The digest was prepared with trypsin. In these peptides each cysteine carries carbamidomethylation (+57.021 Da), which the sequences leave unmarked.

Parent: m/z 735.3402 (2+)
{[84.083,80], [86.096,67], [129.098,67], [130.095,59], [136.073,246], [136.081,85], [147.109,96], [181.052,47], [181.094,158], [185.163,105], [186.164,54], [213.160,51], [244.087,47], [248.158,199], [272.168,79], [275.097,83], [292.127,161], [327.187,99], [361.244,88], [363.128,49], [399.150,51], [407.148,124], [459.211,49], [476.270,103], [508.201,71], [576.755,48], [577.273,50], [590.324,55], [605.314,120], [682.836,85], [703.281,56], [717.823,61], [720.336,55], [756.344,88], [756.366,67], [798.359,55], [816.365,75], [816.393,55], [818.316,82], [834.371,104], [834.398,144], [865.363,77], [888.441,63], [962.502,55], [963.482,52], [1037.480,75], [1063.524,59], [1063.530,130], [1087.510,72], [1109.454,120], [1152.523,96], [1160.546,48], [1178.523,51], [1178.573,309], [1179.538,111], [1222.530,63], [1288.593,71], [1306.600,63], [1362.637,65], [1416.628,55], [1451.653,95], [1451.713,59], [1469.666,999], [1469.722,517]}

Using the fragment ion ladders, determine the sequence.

A neutral mass of 1468.666 Da follows from the precursor at m/z 735.3402 with charge 2+.

y series, C-terminal end first, starting from the mass of water plus a proton (19.018):
y1 147.109: +128.091 = K
y2 248.158: +101.049 = T
y3 361.244: +113.086 = L/I
y4 476.270: +115.026 = D
y5 605.314: +129.044 = E
y6 720.336: +115.022 = D
y7 834.371: +114.035 = N
y9 1063.524: +229.153 = a gap that may be K + T (this step gives no order)
y11 1306.600: +243.076 = a gap that may be D + Q, or E + N (this step gives no order)
From the last y ion to the intact peptide (MH+): 163.07 = Y

b series, N-terminal end first, starting from the mass of a proton (1.007):
b2 292.127: +291.120 = a gap that may be Q + Y (this step gives no order)
b3 407.148: +115.021 = D
b4 508.201: +101.053 = T
b(n) 865.363: +357.162 = an unresolved gap
b(n) 1222.530: +357.167 = an unresolved gap
What remains between the final b ion and the whole peptide (MH+, less water)? 229.13 = a gap that may be K + T (this step gives no order)

From b 292.127, y 1306.600 and the neutral mass: 128.05 = Q
From b 508.201, y 834.371 and the neutral mass: 128.11 = K

Match = YQDTKNDEDLTK, mass (calc.) = 1468.668 Da. The masses do not tell L from I, so that choice is not read from the ladders.

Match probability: 99%
Matched peaks: 147.109 y1; 248.158 y2; 361.244 y3; 476.270 y4; 605.314 y5; 720.336 y6; 834.371 y7; 1063.524 y9; 1178.523 y10; 1306.600 y11; 292.127 b2; 407.148 b3; 508.201 b4; 865.363 b7; 1109.454 b9; 1222.530 b10; 816.365 y7-H2O; 1160.546 y10-H2O; 1288.593 y11-H2O; 275.097 b2-NH3; 1469.666 precursor; 86.096 immonium L/I; 136.073 immonium Y